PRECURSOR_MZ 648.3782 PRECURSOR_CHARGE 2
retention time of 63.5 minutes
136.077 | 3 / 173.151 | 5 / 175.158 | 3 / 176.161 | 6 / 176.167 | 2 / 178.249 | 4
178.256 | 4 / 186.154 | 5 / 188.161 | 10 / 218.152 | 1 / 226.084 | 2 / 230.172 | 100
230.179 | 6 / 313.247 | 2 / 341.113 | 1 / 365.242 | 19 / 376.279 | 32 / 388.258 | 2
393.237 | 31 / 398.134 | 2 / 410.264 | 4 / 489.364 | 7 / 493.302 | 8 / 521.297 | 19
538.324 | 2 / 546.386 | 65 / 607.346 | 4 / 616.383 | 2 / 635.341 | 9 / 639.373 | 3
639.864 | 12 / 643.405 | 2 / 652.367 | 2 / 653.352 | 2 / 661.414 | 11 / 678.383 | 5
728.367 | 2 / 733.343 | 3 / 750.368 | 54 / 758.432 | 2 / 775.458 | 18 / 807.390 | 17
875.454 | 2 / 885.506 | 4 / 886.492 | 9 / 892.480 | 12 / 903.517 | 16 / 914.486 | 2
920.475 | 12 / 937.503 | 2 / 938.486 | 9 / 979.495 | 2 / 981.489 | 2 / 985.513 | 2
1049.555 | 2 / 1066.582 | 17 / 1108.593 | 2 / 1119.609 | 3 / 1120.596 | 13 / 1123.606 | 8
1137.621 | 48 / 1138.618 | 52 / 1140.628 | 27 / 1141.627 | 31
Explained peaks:
376.279	y1 +K[+229.1629]
489.364	y2 +L
546.386	y3 +G
661.414	y4 +D
775.458	y5 +N
903.517	y6 +Q
393.237	b1 +[+229.1629]-Y
521.297	b2 +Q
635.341	b3 +N
750.368	b4 +D
807.390	b5 +G
920.475	b6 +L
643.405	y4-H2O
758.432	y5-NH3
885.506	y6-H2O
886.492	y6-NH3
733.343	b4-NH3
365.242	a1
493.302	a2
607.346	a3
892.480	a6
639.373	prec-H2O 2+
639.864	prec-NH3 2+
136.077	Imm-Y
230.172	intact tag
Proposed peptides:
1) [+229.1629]-YQNDGLK[+229.1629] - 99%
Elemental formula: C52[13C]8H96N12[15N]2O17
Calculated monoisotopic mass: 1294.7287 Da
Mass error: +10.1 ppm
Bonds covered: 6 of 6
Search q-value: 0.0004
Protein: Copper-exporting P-type ATPase (Dhaf_3727, B8FRI3)
Position in protein: 848-854
Taxon: Desulfitobacterium hafniense
Residues the ladder does not order: none

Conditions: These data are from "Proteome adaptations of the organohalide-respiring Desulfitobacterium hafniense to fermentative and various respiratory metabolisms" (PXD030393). Sample origin: Desulfitobacterium hafniense DCB-2. The sample: strain: DCB-2; material: cells; extract: OFF-Gel peptide fraction; fraction: 06. The protease here was trypsin. The peptide ions were fragmented by HCD; the mass spectrometer was Orbitrap Fusion Lumos.